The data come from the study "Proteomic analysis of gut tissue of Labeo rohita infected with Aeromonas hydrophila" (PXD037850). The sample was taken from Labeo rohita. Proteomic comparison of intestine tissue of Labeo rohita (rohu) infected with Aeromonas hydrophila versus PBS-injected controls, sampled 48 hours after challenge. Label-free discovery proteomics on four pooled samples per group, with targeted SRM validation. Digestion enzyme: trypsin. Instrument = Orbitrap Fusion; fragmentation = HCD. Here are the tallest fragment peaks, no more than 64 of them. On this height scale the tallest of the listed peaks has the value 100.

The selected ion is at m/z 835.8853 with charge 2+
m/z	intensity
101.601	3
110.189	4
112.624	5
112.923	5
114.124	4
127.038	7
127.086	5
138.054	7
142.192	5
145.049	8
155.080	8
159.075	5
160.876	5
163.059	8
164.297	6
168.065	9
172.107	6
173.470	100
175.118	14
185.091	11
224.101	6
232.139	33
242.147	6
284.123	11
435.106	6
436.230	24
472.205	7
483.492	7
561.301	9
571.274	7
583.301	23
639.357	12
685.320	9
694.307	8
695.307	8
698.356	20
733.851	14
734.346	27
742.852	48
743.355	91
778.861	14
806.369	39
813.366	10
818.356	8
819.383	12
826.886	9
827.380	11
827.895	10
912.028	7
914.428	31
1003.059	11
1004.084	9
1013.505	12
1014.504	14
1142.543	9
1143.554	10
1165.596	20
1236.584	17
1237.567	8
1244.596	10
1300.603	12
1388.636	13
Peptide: DAPSGTEVTDHTLDGR (confident)
Modifications: none; Theoretical neutral mass: 1669.7544 Da; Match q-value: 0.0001; Measured neutral mass: 1669.756 Da; Order taken from the database: D1-A2, G5-T6, T9-D10, T12-D14
What each peak is: 159.075 a(2), 175.118 y(1), 232.139 y(2), 284.123 b(3), 472.205 PSGTE internal, 561.301 y(5), 571.274 PSGTEV internal, 685.320 y(13)-H2O++, 698.356 y(6), 733.851 y(14)-H2O++, 734.346 y(14)-NH3++, 742.852 y(14)++, 826.886 precursor-H2O++, 827.380 precursor-NH3++, 914.428 y(8), 1013.505 y(9), 1014.504 y(9) 13C, 1142.543 y(10), 1143.554 y(10) 13C, 1300.603 y(12)